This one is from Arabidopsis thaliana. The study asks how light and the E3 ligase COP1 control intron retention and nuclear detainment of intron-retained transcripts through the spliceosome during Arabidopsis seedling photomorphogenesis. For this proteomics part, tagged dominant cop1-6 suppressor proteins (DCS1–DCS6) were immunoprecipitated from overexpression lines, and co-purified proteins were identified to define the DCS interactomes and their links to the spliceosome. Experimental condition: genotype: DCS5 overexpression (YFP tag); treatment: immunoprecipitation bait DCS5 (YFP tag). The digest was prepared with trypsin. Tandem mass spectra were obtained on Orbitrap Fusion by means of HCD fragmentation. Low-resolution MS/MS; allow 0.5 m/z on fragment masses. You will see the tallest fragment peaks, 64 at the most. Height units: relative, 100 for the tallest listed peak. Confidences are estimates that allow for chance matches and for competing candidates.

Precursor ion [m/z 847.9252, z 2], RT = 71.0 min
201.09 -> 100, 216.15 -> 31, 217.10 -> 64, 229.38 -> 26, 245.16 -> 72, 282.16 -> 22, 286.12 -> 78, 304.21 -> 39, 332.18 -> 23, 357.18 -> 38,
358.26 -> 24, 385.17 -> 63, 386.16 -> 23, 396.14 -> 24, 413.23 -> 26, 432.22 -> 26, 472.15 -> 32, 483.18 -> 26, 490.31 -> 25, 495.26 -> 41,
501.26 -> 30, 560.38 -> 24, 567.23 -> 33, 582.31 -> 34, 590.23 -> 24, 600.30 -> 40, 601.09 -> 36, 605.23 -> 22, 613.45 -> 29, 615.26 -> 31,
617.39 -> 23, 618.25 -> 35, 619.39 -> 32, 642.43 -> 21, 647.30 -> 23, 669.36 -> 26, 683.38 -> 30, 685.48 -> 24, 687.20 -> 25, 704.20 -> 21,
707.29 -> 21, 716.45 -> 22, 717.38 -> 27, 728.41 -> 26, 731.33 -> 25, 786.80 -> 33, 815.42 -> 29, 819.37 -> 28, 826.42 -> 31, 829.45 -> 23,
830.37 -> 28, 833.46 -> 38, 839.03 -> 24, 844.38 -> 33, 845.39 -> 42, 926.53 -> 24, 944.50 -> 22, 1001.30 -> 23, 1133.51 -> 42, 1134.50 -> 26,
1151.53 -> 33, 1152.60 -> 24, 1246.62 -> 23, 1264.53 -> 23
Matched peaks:
- b2, 217.10
- y2, 245.16
- b3-H2O, 286.12
- b3, 304.21
- y3, 332.18
- b4-H2O, 385.17
- b4-H2O M+1, 386.16
- y4-H2O, 413.23
- b5-H2O, 472.15
- b5, 490.31
- a6, 590.23
- b6-H2O, 600.30
- b6, 618.25
- b8-H2O, 815.42
- b8, 833.46
- precursor-H2O 2+, 839.03
- b12-H2O, 1133.51
- b12, 1151.53
- b12 M+1, 1152.60
- b13-H2O, 1246.62
- b13, 1264.53
Suggested sequence: SESVSQSQSSSGLVSLL (confidence 99%)
Monoisotopic mass: 1693.8370 Da
Mass error: -0.7 ppm
Matched intensity: 38%
Backbone bonds with an ion: 9 of 16
Observed mass: 1693.836 Da